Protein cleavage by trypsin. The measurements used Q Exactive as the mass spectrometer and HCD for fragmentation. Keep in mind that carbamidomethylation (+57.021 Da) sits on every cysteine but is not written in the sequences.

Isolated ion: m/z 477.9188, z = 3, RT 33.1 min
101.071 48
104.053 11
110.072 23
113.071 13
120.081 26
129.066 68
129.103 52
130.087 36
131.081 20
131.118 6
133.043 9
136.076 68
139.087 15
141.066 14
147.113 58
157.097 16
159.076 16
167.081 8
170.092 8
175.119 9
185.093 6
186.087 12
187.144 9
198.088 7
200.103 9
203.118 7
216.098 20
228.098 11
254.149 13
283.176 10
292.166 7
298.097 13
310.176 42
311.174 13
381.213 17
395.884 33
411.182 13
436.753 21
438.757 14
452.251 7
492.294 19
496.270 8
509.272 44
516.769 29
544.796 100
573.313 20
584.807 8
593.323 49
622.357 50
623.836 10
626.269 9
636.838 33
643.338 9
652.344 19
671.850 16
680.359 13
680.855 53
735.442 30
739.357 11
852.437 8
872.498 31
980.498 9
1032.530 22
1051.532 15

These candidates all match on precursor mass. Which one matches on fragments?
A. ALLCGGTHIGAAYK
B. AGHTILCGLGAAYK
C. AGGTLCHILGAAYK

Option C: AGGTLCHILGAAYK.

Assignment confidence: 0.99
Ion assignments:
147.113 → y1
310.176 → y2
381.213 → y3
452.251 → y4
509.272 → y5
622.357 → y6
735.442 → y7
872.498 → y8
436.753 → y8^2
1032.530 → y9
516.769 → y9^2
573.313 → y10^2
623.836 → y11^2
652.344 → y12^2
680.855 → y13^2
129.066 → b2
186.087 → b3
980.498 → b10
1051.532 → b11
129.103 → y1-H2O
130.087 → y1-NH3
292.166 → y2-H2O
643.338 → y12-H2O^2
671.850 → y13-H2O^2
101.071 → a2
131.081 → internal-GT-CO
141.066 → internal-GT-H2O
159.076 → internal-GT
198.088 → internal-GGT-H2O
200.103 → internal-GAA
216.098 → internal-GGT
298.097 → internal-CH
411.182 → internal-LCH
110.072 → immonium H
133.043 → immonium C(cam)
136.076 → immonium Y